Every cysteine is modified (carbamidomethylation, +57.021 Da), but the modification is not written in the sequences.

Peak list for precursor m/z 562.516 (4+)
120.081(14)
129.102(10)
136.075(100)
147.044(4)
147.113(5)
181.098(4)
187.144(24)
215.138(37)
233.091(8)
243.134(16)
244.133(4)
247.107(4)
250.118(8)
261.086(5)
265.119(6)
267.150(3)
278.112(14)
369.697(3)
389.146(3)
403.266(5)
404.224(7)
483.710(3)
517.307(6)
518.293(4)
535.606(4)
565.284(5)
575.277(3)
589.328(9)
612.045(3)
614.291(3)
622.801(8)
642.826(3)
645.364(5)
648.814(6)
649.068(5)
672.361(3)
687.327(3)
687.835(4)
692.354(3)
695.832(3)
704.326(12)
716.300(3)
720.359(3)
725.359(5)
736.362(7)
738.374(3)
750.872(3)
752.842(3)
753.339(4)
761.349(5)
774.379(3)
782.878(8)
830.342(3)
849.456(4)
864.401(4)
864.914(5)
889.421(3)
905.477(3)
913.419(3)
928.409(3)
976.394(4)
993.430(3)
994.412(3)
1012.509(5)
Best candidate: LEYNYN[Deamidated]SHNVYIM[Oxidation]ADKQK (highly likely, 90%); LEYNYNSHN[Deamidated]VYIM[Oxidation]ADKQK (less likely, 10%)
Calculated monoisotopic mass: 2246.0314 Da; From protein: Green fluorescent protein (GFP, P42212); Organism: Aequorea victoria; Precursor neutral mass: 2246.035 Da; Order not shown by the fragments: L1-E2, Y3-N4, S7-V10, K16-Q17
Explained peaks under the best match:
- imm. Y, 136.08
- a2, 215.14
- b2, 243.13
- int(YN), 278.11
- y1-18, 129.10
- y5, 589.33
- y13(2+), 782.88
- int(YN-28), 250.12
- y6, 736.36
- y12(2+), 725.36
- y8, 1012.51
- y1, 147.11
- y3, 403.27
- y14(2+), 864.40
- y4, 518.29
- y7, 849.46
- y13-64(2+), 750.87
- y6-64, 672.36

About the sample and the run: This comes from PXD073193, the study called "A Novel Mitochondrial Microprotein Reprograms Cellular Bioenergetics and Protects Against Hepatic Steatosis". The sample was taken from Homo sapiens. Immunoprecipitated proteins from gel bands, reduced, alkylated, in-gel trypsin digestion; nanoLC C18 73-min gradient; Orbitrap Exploris 480 with FAIMS (CV -45/-65), data-dependent acquisition. The proteins had been digested by trypsin. The mass spectrometer used was Orbitrap Exploris 480, with HCD as the fragmentation method.